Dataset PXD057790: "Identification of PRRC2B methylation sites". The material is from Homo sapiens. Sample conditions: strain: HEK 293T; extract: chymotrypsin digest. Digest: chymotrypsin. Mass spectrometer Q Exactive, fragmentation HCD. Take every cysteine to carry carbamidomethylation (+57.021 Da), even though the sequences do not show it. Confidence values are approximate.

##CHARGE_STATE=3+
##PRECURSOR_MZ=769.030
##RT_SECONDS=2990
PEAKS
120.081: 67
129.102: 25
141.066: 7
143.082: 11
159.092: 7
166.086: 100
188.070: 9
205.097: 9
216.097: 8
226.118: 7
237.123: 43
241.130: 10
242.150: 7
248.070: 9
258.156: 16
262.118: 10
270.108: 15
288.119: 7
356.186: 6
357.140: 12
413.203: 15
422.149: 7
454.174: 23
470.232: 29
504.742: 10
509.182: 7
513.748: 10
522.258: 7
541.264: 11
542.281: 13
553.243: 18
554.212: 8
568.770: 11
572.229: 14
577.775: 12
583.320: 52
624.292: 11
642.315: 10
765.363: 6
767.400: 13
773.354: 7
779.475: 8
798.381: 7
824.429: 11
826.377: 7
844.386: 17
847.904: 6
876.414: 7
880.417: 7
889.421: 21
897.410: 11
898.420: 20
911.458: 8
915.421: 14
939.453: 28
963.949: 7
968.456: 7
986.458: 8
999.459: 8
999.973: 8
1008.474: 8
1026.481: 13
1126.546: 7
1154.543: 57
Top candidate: TRPDLPSGDSQPSLDQTMAAAF
Confidence: very high, 99%
Other possibilities: nothing close
Elemental formula: C97H153N27O36S | Calculated mass: 2304.0692 Da | Intensity explained: 66% | From protein: Polypyrimidine tract-binding protein 1 (PTBP1, P26599) | Protein positions: 276-297
Peak labels:
Imm-F: 120.081
internal AA: 143.082
y1: 166.086
internal SQ: 216.097
internal QP: 226.118
y2: 237.123
b2-NH3: 241.130
b2: 258.156
internal PSGD: 357.140
internal DLPS: 413.203
b4: 470.232
b10-H2O^2: 504.742
b10^2: 513.748
internal PSLDQ: 541.264
b11-H2O^2: 568.770
internal PSGDSQ: 572.229
b11^2: 577.775
b5: 583.320
b7: 767.400
b8: 824.429
b16^2: 847.904
b17-H2O^2: 889.421
b17^2: 898.420
a9: 911.458
b9: 939.453
b18^2: 963.949
b19^2: 999.459
b10-H2O: 1008.474
b10: 1026.481
a11: 1126.546
b11: 1154.543